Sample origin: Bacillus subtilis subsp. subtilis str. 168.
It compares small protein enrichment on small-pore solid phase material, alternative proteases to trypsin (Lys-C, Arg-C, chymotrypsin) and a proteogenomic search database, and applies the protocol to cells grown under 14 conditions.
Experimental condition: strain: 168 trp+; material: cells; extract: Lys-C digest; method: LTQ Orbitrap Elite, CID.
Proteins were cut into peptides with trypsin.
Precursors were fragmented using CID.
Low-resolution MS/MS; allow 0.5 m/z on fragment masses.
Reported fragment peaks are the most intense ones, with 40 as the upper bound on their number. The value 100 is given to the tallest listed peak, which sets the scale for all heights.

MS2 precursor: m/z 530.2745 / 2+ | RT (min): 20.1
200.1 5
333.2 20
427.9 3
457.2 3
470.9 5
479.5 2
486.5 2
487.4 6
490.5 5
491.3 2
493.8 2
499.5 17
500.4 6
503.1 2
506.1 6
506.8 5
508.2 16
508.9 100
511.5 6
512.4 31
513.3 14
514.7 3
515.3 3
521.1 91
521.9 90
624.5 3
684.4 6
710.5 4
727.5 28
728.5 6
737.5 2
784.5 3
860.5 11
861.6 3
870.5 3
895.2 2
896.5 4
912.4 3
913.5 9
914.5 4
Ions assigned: y3 +GEK (333.2), y8 (860.5), b1 +(+43.01)-R (200.1), b6 (727.5), b7 +G (784.5), b8 +E (913.5), b6-NH3 (710.5), b8-NH3 (896.5), prec-H2O 2+ (521.1), b6 isotope (728.5), y8 isotope (861.6), b8 isotope (914.5)
Peptide: (+43.01)-RPLTTDGEK [80%]
Measured neutral mass: 1058.534 Da